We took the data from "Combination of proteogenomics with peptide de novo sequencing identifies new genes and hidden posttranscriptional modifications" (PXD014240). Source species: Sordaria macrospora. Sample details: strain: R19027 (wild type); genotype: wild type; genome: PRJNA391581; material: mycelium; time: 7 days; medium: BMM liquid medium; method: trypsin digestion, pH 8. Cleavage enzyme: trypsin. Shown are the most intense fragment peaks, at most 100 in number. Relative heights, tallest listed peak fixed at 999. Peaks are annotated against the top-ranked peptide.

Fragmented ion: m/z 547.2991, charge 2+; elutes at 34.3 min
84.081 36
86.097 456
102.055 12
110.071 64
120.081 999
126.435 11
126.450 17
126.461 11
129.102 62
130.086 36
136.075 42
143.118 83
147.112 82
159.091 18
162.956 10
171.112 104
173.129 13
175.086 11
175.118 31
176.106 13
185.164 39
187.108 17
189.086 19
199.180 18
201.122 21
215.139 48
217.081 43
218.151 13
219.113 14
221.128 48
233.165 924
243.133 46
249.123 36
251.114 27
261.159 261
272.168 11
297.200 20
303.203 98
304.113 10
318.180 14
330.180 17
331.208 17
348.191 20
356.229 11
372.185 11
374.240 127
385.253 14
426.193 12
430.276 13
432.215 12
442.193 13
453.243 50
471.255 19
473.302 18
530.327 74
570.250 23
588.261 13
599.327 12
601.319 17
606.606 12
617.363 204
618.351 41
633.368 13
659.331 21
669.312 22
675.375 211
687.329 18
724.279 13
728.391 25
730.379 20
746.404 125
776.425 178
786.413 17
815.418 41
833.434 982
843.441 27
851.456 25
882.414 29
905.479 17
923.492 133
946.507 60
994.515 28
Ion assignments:
120.081	imm. F
833.434	y(9)
233.165	a(2)
86.097	imm. L/I
261.159	b(2)
617.363	y(7)
374.240	y(4)
746.404	y(8)
303.203	y(3)
147.112	y(1)
530.327	y(6)
129.102	y(1)-H2O
946.507	y(10)
217.081	int SE
815.418	y(9)-H2O
130.086	y(1)-NH3
84.081	imm. K-NH3
728.391	y(8)-H2O
201.122	int LS
348.191	b(3)
189.086	int SE-CO
473.302	y(5)
330.180	b(3)-H2O
173.129	int LS-CO
102.055	imm. E
356.229	y(4)-H2O
304.113	int SES
Best match: FLSESGVAGVK
Certainty: confident
Molecular formula: C49H80N12O16
Monoisotopic mass: 1092.5815 Da
Mass error: +1.9 ppm
Matched intensity: 72%
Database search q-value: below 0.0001
Protein: Alpha-galactosidase (SMACR_05810, A0A8S8ZLT1)
Precursor neutral mass: 1092.584 Da
Probably mixed in: VAFTGSTVVGR, 2+, precursor 547.30. Ions: b(2) 171.112, y(1) 175.118, b(3) 318.180, y(3) 331.208, y(4) 430.276, y(6) 618.351, y(7) 675.375, y(8) 776.425, y(9) 923.492